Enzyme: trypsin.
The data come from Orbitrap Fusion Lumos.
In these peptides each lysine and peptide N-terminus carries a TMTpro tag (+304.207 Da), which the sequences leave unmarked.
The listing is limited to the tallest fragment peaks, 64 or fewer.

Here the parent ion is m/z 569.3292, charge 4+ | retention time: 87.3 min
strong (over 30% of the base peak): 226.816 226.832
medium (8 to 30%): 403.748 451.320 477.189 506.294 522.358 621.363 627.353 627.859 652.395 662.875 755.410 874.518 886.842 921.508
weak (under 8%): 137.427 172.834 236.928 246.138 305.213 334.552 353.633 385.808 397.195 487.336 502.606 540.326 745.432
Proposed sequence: ELDVLHELAQGLSNK
Match confidence: 99%
Alternative assignments: none
Modified residues: only the fixed ones; Monoisotopic mass: 2273.2876 Da; Share of listed intensity explained: 29%; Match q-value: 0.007; Precursor neutral mass: 2273.288 Da
Assigned peaks: 305.213 is cleaved tag; 451.320 is y1; 506.294 is b6++; 627.353 is b8++; 627.859 is b8++ 13C; 652.395 is y3; 662.875 is b9++; 755.410 is b11++; 874.518 is b5